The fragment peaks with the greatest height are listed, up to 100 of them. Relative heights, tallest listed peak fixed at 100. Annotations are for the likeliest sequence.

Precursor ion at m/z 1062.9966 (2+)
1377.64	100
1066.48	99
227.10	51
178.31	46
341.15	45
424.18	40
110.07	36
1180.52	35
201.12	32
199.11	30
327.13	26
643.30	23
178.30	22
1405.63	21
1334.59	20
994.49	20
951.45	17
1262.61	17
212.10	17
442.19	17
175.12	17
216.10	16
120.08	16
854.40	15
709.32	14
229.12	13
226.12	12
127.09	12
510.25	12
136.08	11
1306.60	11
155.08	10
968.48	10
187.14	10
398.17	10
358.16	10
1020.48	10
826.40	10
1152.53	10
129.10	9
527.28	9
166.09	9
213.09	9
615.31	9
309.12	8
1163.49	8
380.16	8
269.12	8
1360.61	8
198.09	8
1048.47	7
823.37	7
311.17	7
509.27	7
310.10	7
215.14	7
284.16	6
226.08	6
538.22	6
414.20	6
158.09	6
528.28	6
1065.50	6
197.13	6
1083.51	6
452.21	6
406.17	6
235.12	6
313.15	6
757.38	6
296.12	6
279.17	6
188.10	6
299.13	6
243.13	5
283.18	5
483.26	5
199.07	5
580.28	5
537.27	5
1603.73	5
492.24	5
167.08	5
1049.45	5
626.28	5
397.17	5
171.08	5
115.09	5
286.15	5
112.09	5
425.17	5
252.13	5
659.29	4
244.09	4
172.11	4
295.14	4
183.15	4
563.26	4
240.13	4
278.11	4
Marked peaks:
- imm. R-NH3, 112.09
- imm. F, 120.08
- y1, 166.09
- a2, 201.12
- int PGA, 226.12
- b2, 229.12
- int NPG, 269.12
- y2, 279.17
- int NPD, 327.13
- int PEN, 341.15
- b3, 358.16
- int PNPD, 424.18
- int PENT, 442.19
- int PGAPE, 452.21
- int LEER, 528.28
- int PNPDN, 538.22
- a5, 615.31
- b5-NH3, 626.28
- b5, 643.30
- b12-NH3++, 659.29
- a7, 826.40
- b7, 854.40
- b8, 951.45
- b9-H2O, 1048.47
- b9-NH3, 1049.45
- b9, 1066.48
- a10, 1152.53
- b10-NH3, 1163.49
- b10, 1180.52
- a12, 1306.60
- b12, 1334.59
- a13, 1377.64
- b13, 1405.63
Sequences that fit:
#1 DLEERPNPDNPGAPENTLF (secure, 99%)
Modifications: none
Calculated monoisotopic mass: 2123.9760 Da
Cleavages seen: 11 of 18
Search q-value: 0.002
From protein: Tyrosinase copper-binding domain-containing protein (O3P69_020255, A0AAW0TNJ4)
Taxon: Scylla paramamosain
Measured neutral mass: 2123.979 Da
Specificity: one end was not made by the enzyme
Order not fixed by the main ion series: D1-L2, E4-R5, P6-N7, P11-G12, P14-T17

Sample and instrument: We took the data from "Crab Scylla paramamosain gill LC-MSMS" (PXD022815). Species sampled: Scylla paramamosain. Proteins were proteolysed with trypsin. Instrument and fragmentation method: Orbitrap Fusion Lumos, HCD.